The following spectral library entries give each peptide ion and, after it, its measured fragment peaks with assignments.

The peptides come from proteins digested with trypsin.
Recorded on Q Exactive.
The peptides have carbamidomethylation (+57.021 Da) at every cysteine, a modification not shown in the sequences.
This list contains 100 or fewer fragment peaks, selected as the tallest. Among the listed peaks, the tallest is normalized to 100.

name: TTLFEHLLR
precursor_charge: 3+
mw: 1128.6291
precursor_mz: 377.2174
mz_array: [814.453,667.385,640.343,583.296,538.344,464.272,451.264,407.730,401.285,356.537,325.191,320.675,288.202,275.174,269.675,233.163,203.101,187.143,175.113,162.090,157.096]
intensity_array: [63.0,70.7,10.7,10.1,65.1,32.6,100.0,53.2,40.8,12.1,5.4,5.3,36.9,55.8,45.4,27.2,5.2,49.6,67.1,49.5,16.0]
assignment: ["y(6)","y(5)",null,null,"y(4)","y(7)(2+)",null,"y(6)(2+)","y(3)",null,"y(5)-18(2+)",null,"y(2)",null,"y(4)(2+)",null,"b(2)",null,null,null,null]
Probability: 99%

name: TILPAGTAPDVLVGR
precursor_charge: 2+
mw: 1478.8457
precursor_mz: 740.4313
mz_array: [1152.631,1055.576,984.542,927.520,826.475,755.437,633.361,576.819,567.815,543.357,398.202,380.190,357.248,328.221,226.117,215.138,213.158,187.143,185.164,175.118,169.096,141.101]
intensity_array: [100.0,25.1,48.9,7.8,20.3,71.6,21.7,84.2,9.2,14.0,8.2,9.5,3.4,3.4,9.0,82.6,3.3,60.0,21.2,18.4,12.1,3.2]
assignment: ["y(12)","y(11)","y(10)","y(9)","y(8)","y(7)","y(13)(2+)","y(12)(2+)","y(12)-18(2+)","y(5)","internal PAGTA",null,null,"b(3)","internal PAG","b(2)","internal VL","a(2)","internal VL-28","y(1)","internal PA","internal PA-28"]
Probability: 99%

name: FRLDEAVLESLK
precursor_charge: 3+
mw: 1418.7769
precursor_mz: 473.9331
mz_array: [831.430,803.437,734.455,732.363,704.368,688.420,661.327,633.334,589.352,532.285,476.269,458.259,417.237,347.227,330.163,312.153,287.149,260.195,243.132,215.138,187.143,147.112]
intensity_array: [21.7,6.5,5.2,90.8,15.1,26.9,64.2,2.5,100.0,44.6,35.6,11.3,2.4,32.5,13.4,8.4,4.9,6.1,8.5,6.3,2.6,11.6]
assignment: ["b(7)","a(7)",null,"b(6)","a(6)","y(6)","b(5)","a(5)","y(5)","b(4)","y(4)","y(4)-18",null,"y(3)","internal LES","internal LES-18","b(2)-17","y(2)","internal LE","internal LE-28",null,"y(1)"]
Probability: 99%

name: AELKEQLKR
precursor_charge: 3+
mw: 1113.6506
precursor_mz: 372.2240
mz_array: [801.492,673.397,544.354,522.313,513.307,457.791,416.296,401.249,392.736,342.541,303.213,201.086,175.118,173.092,155.081]
intensity_array: [13.0,95.2,29.1,12.6,51.2,100.0,12.5,65.2,12.8,33.8,14.1,31.9,38.0,74.8,22.7]
assignment: ["y(6)","y(5)","y(4)","y(8)(2+)","y(8)-18(2+)","y(7)(2+)","y(3)","y(6)(2+)","y(6)-17(2+)",null,"y(2)","b(2)","y(1)","a(2)",null]
Probability: 99%